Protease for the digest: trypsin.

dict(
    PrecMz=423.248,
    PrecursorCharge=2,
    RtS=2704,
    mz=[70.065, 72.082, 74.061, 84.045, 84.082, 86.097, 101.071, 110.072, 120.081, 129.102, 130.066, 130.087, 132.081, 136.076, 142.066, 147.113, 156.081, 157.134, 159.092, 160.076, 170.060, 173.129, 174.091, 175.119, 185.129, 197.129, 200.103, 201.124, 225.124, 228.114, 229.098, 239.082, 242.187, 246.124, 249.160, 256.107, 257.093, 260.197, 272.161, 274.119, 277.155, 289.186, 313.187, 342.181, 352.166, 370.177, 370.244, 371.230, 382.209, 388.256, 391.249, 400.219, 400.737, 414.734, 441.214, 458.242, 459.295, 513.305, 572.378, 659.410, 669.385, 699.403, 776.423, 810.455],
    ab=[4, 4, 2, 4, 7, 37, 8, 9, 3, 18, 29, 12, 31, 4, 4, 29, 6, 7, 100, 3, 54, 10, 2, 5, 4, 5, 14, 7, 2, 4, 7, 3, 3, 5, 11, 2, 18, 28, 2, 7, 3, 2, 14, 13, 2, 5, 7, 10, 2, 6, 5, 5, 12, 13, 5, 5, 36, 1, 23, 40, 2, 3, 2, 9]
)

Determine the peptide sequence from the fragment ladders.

The precursor appears at m/z 423.248 with charge 2+; its neutral mass is 844.481 Da.

Take water plus a proton (19.018) as the start and read the y series from the C-terminus:
y1 147.113: +128.095 = K
y2 260.197: +113.084 = L/I
y3 388.256: +128.059 = Q
y4 459.295: +71.039 = A
y5 572.378: +113.083 = L/I
y6 659.410: +87.032 = S
Intact peptide (MH+) less the final y ion: 186.08 = W

We read the b series from the N-terminus, starting from a proton (1.007):
b2 274.119: +273.112 = tentatively C(+57.02) + L/I, or S + W, order unknown
b4 458.242: +184.123 = tentatively A + L/I, order unknown
Going from the last b ion to the whole peptide (MH+ minus water): 369.24 = an unread stretch

The sequence assigned to this spectrum is WSIAQLK, and its computed mass is 844.481 Da. Note that the steps do not separate L from I.

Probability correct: 0.99
Annotation: [(84.045, "imm Q-NH3"), (84.082, "imm K-NH3"), (86.097, "imm L/I"), (101.071, "imm Q"), (129.102, "y1-H2O"), (130.087, "y1-NH3"), (147.113, "y1"), (157.134, "internal IA-CO"), (159.092, "imm W"), (173.129, "internal SI-CO"), (185.129, "internal IA"), (200.103, "internal AQ"), (201.124, "internal SI"), (242.187, "y2-H2O"), (246.124, "a2"), (256.107, "b2-H2O"), (260.197, "y2"), (272.161, "internal SIA"), (274.119, "b2"), (313.187, "internal IAQ"), (370.244, "y3-H2O"), (371.230, "y3-NH3"), (388.256, "y3"), (400.219, "internal SIAQ"), (414.734, "precursor-NH3++"), (458.242, "b4"), (459.295, "y4"), (572.378, "y5"), (659.410, "y6")]